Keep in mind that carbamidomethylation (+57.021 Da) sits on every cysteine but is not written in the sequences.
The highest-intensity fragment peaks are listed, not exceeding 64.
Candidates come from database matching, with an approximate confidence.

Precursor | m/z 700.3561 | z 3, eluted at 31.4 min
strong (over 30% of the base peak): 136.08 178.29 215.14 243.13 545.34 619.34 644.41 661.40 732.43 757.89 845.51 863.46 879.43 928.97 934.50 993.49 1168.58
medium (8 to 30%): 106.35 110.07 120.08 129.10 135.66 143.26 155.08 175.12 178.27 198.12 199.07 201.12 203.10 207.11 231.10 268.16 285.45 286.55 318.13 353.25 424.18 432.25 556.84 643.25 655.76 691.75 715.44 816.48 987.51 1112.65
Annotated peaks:
y1	175.12
a2	215.14
b2	243.13
y4	432.25
y5	545.34
y6	644.41
y7	715.44
y8	816.48
y18 2+	879.43
y19 2+	928.97
y20 2+	993.49
Hits:
* IEVNESGTVASSSTAVIVSAR and a sodium ion in place of a proton (+21.982 Da), position not fixed by the fragments (confidence 0.40)

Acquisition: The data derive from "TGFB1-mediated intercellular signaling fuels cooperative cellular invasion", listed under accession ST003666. Taxon: Homo sapiens. Recorded for this sample: material: conditioned medium; strain: follower subpopulation. Enzymatic digestion was performed using trypsin. Spectra from Thermo Orbitrap Fusion Lumos Tribrid, fragmentation method HCD.